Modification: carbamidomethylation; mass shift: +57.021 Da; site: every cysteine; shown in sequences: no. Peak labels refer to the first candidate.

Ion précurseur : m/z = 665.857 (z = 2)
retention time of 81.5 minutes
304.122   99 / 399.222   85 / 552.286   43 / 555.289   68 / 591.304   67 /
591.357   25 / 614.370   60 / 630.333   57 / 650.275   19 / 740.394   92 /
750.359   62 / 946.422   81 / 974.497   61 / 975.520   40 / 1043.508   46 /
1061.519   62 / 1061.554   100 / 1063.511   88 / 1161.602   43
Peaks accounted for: 740.39 (y(6)) | 974.50 (y(8)) | 1061.52 (y(9)) | 630.33 (y(11) 2+) | 591.30 (b(6)) | 1043.51 (y(9)-H2O)
Peptide matches: {"AVVSSFFADIFK": 0.90}
Formula: C65H95N13O17 | Calculated monoisotopic mass: 1329.6969 Da | Share of listed intensity explained: 32%

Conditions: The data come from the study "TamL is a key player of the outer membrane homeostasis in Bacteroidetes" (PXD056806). Species: Flavobacterium johnsoniae. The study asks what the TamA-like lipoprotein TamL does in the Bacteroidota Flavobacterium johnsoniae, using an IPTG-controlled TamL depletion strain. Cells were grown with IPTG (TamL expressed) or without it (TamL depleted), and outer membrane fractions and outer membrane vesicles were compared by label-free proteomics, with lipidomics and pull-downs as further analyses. The sample: medium: CYE medium. Enzyme: trypsin. Instrument = timsTOF Pro.